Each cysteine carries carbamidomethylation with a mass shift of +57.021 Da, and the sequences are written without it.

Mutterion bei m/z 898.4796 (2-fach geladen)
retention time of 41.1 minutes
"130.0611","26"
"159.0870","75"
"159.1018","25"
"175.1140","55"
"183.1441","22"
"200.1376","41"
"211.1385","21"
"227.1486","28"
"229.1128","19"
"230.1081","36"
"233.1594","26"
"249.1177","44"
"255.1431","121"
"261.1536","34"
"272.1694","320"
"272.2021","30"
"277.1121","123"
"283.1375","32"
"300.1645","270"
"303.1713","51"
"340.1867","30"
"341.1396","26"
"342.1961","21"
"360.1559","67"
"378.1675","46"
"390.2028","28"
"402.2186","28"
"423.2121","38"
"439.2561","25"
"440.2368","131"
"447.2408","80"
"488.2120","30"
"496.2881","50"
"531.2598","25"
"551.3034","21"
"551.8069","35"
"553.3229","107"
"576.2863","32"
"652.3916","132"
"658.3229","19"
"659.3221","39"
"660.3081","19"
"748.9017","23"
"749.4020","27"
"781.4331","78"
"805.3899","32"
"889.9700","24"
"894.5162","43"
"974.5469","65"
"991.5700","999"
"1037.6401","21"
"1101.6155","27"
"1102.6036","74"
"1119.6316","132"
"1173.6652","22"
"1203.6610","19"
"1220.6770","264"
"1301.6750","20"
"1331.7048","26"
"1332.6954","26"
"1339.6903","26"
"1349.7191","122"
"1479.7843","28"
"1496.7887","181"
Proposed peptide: WLFETQPLEVIHQR [99%]
Molecular formula: C84H126N22O22
Monoisotopic mass: 1794.9417 Da
Precursor mass error: +1.6 ppm
Share of listed intensity explained: 64%
Backbone bonds with an ion: 10 of 13
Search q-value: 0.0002
Precursor neutral mass: 1794.945 Da
Order taken from the database: W1-L2, H12-R14
Ions assigned: 340.1867 -> internal PLE, 360.1559 -> internal FET-H2O, 378.1675 -> internal FET, 390.2028 -> internal LFE, 423.2121 -> y3-NH3, 439.2561 -> internal PLEV, 440.2368 -> y3, 447.2408 -> b3, 496.2881 -> y8++, 551.8069 -> y9-NH3++, 553.3229 -> y4, 576.2863 -> b4, 652.3916 -> y5, 659.3221 -> b5-H2O, 748.9017 -> y12++, 749.4020 -> y12++ M+1, 781.4331 -> y6, 805.3899 -> b6, 889.9700 -> parent-NH3++, 894.5162 -> y7, 974.5469 -> y8-NH3, 991.5700 -> y8, 1101.6155 -> y9-H2O, 1102.6036 -> y9-NH3, 1119.6316 -> y9, 1203.6610 -> y10-NH3, 1220.6770 -> y10, 1331.7048 -> y11-H2O, 1332.6954 -> y11-NH3, 1339.6903 -> b11-NH3, 1349.7191 -> y11, 1496.7887 -> y12

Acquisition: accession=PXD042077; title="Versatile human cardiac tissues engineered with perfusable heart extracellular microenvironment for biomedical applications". The specimen is from Sus scrofa domesticus. Recorded for this sample: material: decellularized heart extracellular matrix hydrogel. The proteins underwent trypsin digestion. Fragmentation by HCD; spectra measured on Q Exactive HF.